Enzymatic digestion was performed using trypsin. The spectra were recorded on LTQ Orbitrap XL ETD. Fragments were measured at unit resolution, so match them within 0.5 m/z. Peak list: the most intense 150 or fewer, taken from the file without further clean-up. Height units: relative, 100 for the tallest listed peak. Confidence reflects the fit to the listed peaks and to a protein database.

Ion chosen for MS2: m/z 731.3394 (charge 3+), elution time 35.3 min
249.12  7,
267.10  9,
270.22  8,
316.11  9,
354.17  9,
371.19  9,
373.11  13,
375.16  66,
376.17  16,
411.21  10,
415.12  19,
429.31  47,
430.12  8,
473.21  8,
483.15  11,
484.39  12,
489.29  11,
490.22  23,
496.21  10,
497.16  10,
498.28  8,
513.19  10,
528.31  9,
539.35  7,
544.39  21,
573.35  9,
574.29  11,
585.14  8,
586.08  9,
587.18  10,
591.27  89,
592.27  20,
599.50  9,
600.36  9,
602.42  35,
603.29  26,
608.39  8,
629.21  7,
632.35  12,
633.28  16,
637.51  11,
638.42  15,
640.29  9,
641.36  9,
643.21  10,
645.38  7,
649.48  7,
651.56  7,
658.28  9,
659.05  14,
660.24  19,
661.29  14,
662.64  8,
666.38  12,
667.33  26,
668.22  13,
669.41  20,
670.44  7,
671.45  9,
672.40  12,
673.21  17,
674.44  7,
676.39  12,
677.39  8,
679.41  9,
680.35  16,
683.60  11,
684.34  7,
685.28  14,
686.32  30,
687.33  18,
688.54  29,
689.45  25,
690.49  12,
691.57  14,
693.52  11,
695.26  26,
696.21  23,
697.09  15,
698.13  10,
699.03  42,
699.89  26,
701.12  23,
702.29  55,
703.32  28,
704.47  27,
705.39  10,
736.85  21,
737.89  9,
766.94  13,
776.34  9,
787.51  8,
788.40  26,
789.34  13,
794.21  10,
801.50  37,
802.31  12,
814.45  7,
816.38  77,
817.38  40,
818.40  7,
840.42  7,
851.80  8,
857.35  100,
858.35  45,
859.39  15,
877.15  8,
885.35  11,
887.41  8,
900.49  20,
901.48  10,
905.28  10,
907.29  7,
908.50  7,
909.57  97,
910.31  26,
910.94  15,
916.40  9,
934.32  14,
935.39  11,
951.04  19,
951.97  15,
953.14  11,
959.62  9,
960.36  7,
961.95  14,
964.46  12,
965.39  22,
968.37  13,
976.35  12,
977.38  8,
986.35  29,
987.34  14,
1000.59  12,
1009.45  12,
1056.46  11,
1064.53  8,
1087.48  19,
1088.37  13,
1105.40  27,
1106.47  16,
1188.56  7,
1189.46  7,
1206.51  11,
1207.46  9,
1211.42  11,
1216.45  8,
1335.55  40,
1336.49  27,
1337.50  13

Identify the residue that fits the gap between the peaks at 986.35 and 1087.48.
The interval measures 101.13 and matches threonine (T), residue mass 101.05.

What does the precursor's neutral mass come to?
Result 2190.996 Da; calc: (m/z − 1.00728) × 3.

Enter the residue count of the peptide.
A total of 18 residues.

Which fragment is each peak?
[(375.16, "y3"), (490.22, "y4"), (591.27, "y5"), (857.35, "y7"), (429.31, "y7^2"), (986.35, "y8"), (1087.48, "y9"), (1216.45, "y10"), (766.94, "y13^2"), (961.95, "y16^2"), (270.22, "b2"), (513.19, "b4"), (660.24, "b5"), (816.38, "b7"), (976.35, "b8"), (1105.40, "b9"), (1206.51, "b10"), (1335.55, "b11"), (736.85, "b12^2"), (801.50, "b13^2"), (851.80, "b14^2"), (909.57, "b15^2"), (960.36, "b16^2"), (1009.45, "b17^2"), (473.21, "y4-NH3"), (702.29, "y6-H2O"), (968.37, "y8-H2O"), (496.21, "b4-NH3"), (1188.56, "b10-H2O"), (1189.46, "b10-NH3"), (371.19, "a3"), (544.39, "y9^2 or b9-H2O^2"), (376.17, "y3 isotope"), (592.27, "y5 isotope"), (703.32, "y6-H2O isotope"), (817.38, "b7 isotope"), (858.35, "y7 isotope"), (977.38, "b8 isotope"), (987.34, "y8 isotope"), (1088.37, "y9 isotope"), (1106.47, "b9 isotope"), (1207.46, "b10 isotope"), (1336.49, "b11 isotope")]

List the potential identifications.
IRENFGVC(+57.02)ETEHETDTVR
P(correct): 99%

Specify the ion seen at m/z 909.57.
mz=909.57; ion=b15^2; description=the first 15 residues (IRENFGVCETEHETD), charge 2+

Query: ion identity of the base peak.
What appears at m/z 857.35 is y7, namely the last 7 residues (HETDTVR), charge 1+.

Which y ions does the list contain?
y3, y4, y5, y7, y8, y9, y10, y13 and y16.

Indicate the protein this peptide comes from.
Uncharacterized protein (TCDM_01305, V5BUH4), residues 104 to 121.